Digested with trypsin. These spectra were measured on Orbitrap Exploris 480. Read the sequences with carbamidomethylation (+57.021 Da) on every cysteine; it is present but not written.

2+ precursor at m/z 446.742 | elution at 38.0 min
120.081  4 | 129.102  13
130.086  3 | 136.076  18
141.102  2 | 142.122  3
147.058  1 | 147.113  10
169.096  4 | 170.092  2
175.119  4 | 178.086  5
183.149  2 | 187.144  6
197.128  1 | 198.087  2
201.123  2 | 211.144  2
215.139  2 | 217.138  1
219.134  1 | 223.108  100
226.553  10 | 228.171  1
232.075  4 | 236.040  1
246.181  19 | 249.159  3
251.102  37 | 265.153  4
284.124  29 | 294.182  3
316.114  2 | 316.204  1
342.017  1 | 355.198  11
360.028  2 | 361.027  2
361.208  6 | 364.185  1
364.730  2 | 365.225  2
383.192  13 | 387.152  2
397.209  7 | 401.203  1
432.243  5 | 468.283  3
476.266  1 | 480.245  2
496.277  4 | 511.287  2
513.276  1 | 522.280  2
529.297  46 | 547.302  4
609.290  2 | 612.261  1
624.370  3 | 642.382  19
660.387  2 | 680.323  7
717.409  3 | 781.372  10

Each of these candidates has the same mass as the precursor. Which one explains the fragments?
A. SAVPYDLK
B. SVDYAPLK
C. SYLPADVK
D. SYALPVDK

Candidate C: SYLPADVK. Tally of matched b and y ions: 2 for A, 1 for B, 9 for C and 4 for D.

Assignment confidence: 0.99
Marked peaks:
| m/z | ion |
|---|---|
| 147.113 | y1 |
| 246.181 | y2 |
| 361.208 | y3 |
| 432.243 | y4 |
| 529.297 | y5 |
| 265.153 | y5^2 |
| 642.382 | y6 |
| 251.102 | b2 |
| 364.185 | b3 |
| 129.102 | y1-H2O |
| 130.086 | y1-NH3 |
| 228.171 | y2-H2O |
| 511.287 | y5-H2O |
| 624.370 | y6-H2O |
| 223.108 | a2 |
| 141.102 | int(PA-CO) |
| 169.096 | int(PA) |
| 183.149 | int(LP-CO) |
| 211.144 | int(LP) |
| 284.124 | int(PAD) |
| 383.192 | int(PADV) |
| 397.209 | int(LPAD) |
| 136.076 | Imm-Y |
Likely interfering peptide: ITAEDAFK [z=2] - b2 215.139, y2 294.182, y4 480.245, y5 609.290, y6 680.323, y7 781.372